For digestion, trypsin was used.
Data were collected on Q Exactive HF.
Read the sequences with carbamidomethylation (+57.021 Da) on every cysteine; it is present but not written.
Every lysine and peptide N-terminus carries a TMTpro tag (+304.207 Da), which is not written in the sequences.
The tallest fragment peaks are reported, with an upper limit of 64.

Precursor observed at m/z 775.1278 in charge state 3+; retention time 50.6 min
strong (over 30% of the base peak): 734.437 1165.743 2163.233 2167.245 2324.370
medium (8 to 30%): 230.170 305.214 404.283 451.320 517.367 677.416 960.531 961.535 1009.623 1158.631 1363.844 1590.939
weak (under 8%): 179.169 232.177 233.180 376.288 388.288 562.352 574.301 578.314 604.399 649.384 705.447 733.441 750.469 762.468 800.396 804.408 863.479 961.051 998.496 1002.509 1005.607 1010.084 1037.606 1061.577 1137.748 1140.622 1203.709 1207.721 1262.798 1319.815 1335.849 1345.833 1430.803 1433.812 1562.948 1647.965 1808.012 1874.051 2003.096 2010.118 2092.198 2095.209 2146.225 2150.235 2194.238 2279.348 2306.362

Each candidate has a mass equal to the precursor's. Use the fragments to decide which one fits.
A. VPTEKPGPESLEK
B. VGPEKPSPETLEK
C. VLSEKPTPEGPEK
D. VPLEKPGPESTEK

Answer: C, VLSEKPTPEGPEK.

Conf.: 0.99
Ions assigned: {"tag ion": 305.214, "a1": 376.288, "b1": 404.283, "y1": 451.320, "b2": 517.367, "y2-H2O": 562.352, "b3": 604.399, "int SEK": 649.384, "y3": 677.416, "a4": 705.447, "b4": 733.441, "y4": 734.437, "int LSEK": 762.468, "y5": 863.479, "y6": 960.531, "y6 M+1": 961.535, "y7": 1061.577, "a5": 1137.748, "y8-H2O": 1140.622, "y8": 1158.631, "b5": 1165.743, "b6": 1262.798, "a7": 1335.849, "b7-H2O": 1345.833, "b7": 1363.844, "y9": 1590.939}